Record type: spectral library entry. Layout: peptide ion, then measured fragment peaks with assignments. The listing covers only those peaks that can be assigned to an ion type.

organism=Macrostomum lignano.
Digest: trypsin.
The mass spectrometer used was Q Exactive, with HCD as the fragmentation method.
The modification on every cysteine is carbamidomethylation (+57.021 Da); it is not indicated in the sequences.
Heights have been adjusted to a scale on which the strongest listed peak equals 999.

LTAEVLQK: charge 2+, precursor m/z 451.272
101.072	246	imm. Q
102.055	162	imm. E
129.103	999	y1-H2O
130.086	231	y1-NH3
147.113	294	y1
187.144	809	a2
197.129	437	b2-H2O
215.140	322	b2
257.161	285	y2-H2O
258.146	365	y2-NH3
268.166	93	b3-H2O
275.171	351	y2
300.155	526	int. AEV
302.135	254	int. TAE
388.255	345	y3
401.202	145	int. TAEV
487.324	144	y4
616.369	100	y5
687.405	383	y6
788.450	194	y7
Reliability: 99%

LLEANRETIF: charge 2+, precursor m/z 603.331
102.055	53	imm. E
120.081	999	imm. F
166.086	230	y1
173.093	37	int. EA-CO
183.076	37	int. EA-H2O
187.144	63	int. TI-CO
197.129	44	int. TI-H2O
199.181	900	a2
201.087	44	int. EA
215.139	119	int. TI
227.176	281	b2
243.134	90	int. LE
279.170	73	y2
826.451	36	b7
850.444	167	y7
899.494	72	a8
909.472	58	b8-H2O
927.485	97	b8
961.473	38	y8-H2O
979.486	350	y8
1092.567	52	y9
Reliability: 99%

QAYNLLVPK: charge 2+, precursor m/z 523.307
101.072	89	a1
129.103	387	y1-H2O
130.087	126	y1-NH3
136.076	649	imm. Y
147.113	265	y1
169.133	42	int. VP-CO
172.108	125	a2
182.093	86	b2-H2O
183.077	37	b2-NH3
197.129	43	int. VP
200.103	56	b2
200.140	49	int. NL-CO
226.155	224	y2-H2O
227.139	29	y2-NH3
227.176	41	int. LL
228.134	44	int. NL
244.166	999	y2
278.114	164	int. YN
341.218	105	int. NLL
343.234	140	y3
346.140	30	b3-NH3
349.150	50	int. AYN
391.197	67	int. YNL
459.199	118	b4-H2O
460.182	98	b4-NH3
504.281	38	int. YNLL
514.301	28	precursor-H2O^2
572.284	228	b5-H2O
573.266	174	b5-NH3
683.444	32	y6
685.367	186	b6-H2O
784.432	64	b7-H2O
Reliability: 99%